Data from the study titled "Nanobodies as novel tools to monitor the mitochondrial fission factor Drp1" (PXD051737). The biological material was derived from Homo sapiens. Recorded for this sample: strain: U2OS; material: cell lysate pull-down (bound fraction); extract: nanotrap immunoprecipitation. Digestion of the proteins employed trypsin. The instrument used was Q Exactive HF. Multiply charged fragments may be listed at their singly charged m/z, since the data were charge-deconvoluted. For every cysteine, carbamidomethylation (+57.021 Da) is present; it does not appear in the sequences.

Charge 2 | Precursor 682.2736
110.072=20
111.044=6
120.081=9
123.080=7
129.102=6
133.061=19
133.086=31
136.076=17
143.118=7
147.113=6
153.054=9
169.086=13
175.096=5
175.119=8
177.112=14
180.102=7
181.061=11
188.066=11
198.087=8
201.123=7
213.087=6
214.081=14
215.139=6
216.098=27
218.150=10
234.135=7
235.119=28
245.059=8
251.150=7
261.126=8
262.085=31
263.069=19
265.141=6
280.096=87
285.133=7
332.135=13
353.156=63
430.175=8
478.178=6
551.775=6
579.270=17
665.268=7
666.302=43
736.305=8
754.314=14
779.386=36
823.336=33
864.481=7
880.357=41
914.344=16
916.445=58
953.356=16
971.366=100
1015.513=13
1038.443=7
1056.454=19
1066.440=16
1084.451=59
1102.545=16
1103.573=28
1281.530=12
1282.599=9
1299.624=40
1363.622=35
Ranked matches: {"HPDFADACGLM(ox)N": 0.99}
Mods: oxidation on M11 | Formula: C56H82N16O20S2 | Error: -0.5 ppm | Matched intensity: 41% | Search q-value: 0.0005 | From protein: Dynamin-1-like protein (DNM1L, O00429) | Specificity: one end was not made by the enzyme
Labelled peaks: 133.061 y1, 280.096 y2, 235.119 b2, 754.314 b7, 914.344 b8, 971.366 b9, 1084.451 b10, 216.098 y2-64, 262.085 y2-18, 263.069 y2-17, 332.135 b3-18, 665.268 b6-18, 736.305 b7-18, 953.356 b9-18, 1066.440 b10-18, 1056.454 a10, 478.178 internal-CGLM(ox), 110.072 H immonium, 120.081 F immonium